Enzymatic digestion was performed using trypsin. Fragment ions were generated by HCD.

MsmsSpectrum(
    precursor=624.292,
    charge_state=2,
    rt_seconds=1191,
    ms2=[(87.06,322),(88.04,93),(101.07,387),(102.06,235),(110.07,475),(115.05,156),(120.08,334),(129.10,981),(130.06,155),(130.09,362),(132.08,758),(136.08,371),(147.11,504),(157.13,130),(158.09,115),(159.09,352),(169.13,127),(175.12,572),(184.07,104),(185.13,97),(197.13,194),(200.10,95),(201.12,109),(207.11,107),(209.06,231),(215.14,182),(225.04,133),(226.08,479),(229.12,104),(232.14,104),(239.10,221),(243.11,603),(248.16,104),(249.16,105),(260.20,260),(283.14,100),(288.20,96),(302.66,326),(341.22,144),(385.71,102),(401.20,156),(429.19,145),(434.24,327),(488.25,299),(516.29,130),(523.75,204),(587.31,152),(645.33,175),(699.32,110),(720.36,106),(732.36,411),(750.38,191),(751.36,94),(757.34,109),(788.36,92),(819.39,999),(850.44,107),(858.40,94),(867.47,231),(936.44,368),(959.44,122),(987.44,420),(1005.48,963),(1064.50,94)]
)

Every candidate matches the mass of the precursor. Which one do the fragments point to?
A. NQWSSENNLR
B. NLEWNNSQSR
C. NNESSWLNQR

A fits best. Matching b and y ions: 9 for A, 1 for B and 1 for C.

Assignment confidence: 0.99
Ion assignments:
m/z 819.39: y7
m/z 1005.48: y8
m/z 243.11: b2
m/z 175.12: y1
m/z 226.08: b2-NH3
m/z 732.36: y6
m/z 101.07: imm. Q
m/z 159.09: imm. W
m/z 87.06: a1
m/z 102.06: imm. E
m/z 645.33: y5
m/z 429.19: b3
m/z 516.29: y4
m/z 158.09: y1-NH3
m/z 288.20: y2
Likely also present: LAQGEYVSPER [z=2] - b2 185.13, y4 488.25, y5 587.31, y6 750.38, y8 936.44, y9 1064.50